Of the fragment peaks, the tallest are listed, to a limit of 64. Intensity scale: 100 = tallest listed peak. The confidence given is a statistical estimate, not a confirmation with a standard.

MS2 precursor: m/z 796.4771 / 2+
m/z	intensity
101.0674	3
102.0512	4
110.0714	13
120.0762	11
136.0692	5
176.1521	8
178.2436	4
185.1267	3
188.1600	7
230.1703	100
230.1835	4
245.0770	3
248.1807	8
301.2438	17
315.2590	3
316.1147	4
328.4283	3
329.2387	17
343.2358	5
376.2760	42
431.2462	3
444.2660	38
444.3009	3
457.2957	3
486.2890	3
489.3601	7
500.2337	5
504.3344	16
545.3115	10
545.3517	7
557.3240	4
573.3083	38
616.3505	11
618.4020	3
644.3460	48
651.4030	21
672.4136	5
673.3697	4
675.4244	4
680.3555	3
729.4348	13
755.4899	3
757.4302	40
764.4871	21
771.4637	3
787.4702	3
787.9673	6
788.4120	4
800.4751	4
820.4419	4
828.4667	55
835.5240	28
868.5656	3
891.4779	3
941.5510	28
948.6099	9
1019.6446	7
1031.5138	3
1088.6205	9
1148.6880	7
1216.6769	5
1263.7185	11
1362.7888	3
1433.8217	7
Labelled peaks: y1 +K[TMT6plex] at 376.2760, y2 +Q at 504.3344, y3 +F at 651.4030, y4 +L at 764.4871, y5 +A at 835.5240, y6 +I at 948.6099, y7 +A at 1019.6446, y8 +E at 1148.6880, y9 +D at 1263.7185, b1 +[TMT6plex]-V at 329.2387, b2 +D at 444.2660, b3 +E at 573.3083, b4 +A at 644.3460, b5 +I at 757.4302, b6 +A at 828.4667, b7 +L at 941.5510, b8 +F at 1088.6205, b9 +Q at 1216.6769, a1 at 301.2438, a3 at 545.3115, a4 at 616.3505, a5 at 729.4348, a6 at 800.4751, precursor-H2O²⁺ at 787.4702, precursor-NH3²⁺ at 787.9673, int AI at 185.1267, int DE at 245.0770, int DEA at 316.1147, whole tag at 230.1703
Peptide matches:
#1 [TMT6plex]-VDEAIALFQK[TMT6plex]	99%
PTMs: a TMT 6/10/11-plex tag on the N-terminus and a TMT 6/10/11-plex tag on K10; Monoisotopic mass: 1590.9387 Da; Precursor mass error: +0.6 ppm; Cleavages seen: 9 of 9; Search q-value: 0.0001; From protein: Valine--tRNA ligase (VARS1, P26640); Position in protein: 1253-1262; Species: Homo sapiens; Residues whose order the peaks leave open: none

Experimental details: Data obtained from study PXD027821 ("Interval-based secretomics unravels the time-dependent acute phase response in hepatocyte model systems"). Organism(s): Homo sapiens. Digestion of the proteins employed trypsin. Spectra were acquired on Q Exactive.